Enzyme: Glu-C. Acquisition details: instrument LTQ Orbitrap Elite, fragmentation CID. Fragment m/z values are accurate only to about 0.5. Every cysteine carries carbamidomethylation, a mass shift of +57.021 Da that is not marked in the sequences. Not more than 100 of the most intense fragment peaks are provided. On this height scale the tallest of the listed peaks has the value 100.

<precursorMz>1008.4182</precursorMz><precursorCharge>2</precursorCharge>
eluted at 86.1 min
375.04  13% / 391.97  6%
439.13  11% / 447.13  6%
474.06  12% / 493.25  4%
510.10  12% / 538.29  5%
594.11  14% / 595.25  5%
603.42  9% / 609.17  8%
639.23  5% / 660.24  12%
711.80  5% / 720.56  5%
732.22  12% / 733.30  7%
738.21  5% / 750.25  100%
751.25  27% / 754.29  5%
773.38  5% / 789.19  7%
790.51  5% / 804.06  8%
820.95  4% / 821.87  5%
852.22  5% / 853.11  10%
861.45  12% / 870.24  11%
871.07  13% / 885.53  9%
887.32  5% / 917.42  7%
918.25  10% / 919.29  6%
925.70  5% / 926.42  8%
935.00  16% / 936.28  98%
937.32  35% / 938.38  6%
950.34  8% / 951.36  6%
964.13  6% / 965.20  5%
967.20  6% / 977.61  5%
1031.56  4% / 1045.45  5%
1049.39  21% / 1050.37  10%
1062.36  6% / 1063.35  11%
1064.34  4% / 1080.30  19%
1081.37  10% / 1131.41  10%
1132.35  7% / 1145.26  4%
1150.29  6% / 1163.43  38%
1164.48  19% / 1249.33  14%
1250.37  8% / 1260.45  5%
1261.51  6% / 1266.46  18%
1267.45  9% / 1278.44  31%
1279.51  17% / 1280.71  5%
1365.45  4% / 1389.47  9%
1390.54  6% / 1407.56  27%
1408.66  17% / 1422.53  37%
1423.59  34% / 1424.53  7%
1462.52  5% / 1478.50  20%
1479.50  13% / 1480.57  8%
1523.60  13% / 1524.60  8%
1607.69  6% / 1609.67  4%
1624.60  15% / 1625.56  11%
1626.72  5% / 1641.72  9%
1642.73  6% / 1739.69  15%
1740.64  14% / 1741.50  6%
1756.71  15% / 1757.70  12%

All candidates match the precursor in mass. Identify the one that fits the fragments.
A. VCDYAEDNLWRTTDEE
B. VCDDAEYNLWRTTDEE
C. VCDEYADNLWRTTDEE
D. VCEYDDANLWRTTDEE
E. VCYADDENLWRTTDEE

A - VCDYAEDNLWRTTDEE.

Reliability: confident
Fragment ions:
* 375.04 = b3
* 391.97 = y3
* 510.10 = a4
* 594.11 = y5
* 595.25 = y5 iso1
* 609.17 = b5
* 732.22 = y6-H2O
* 738.21 = b6
* 750.25 = y6
* 751.25 = y6 iso1
* 853.11 = b7
* 918.25 = y7-H2O
* 935.00 = b15^2+
* 936.28 = y7
* 937.32 = y7 iso1
* 967.20 = b8
* 1049.39 = y8
* 1050.37 = y8 iso1
* 1062.36 = b9-H2O
* 1063.35 = b9-NH3
* 1064.34 = b9-NH3 iso1
* 1080.30 = b9
* 1081.37 = b9 iso1
* 1163.43 = y9
* 1164.48 = y9 iso1
* 1249.33 = b10-NH3
* 1250.37 = b10-NH3 iso1
* 1260.45 = y10-H2O
* 1261.51 = y10-NH3
* 1266.46 = b10
* 1267.45 = b10 iso1
* 1278.44 = y10
* 1279.51 = y10 iso1
* 1389.47 = y11-H2O
* 1407.56 = y11
* 1408.66 = y11 iso1
* 1422.53 = b11
* 1423.59 = b11 iso1
* 1478.50 = y12
* 1479.50 = y12 iso1
* 1523.60 = b12
* 1524.60 = b12 iso1
* 1607.69 = b13-NH3
* 1624.60 = b13
* 1625.56 = b13 iso1
* 1641.72 = y13
* 1642.73 = y13 iso1
* 1739.69 = b14
* 1740.64 = b14 iso1
* 1756.71 = y14
* 1757.70 = y14 iso1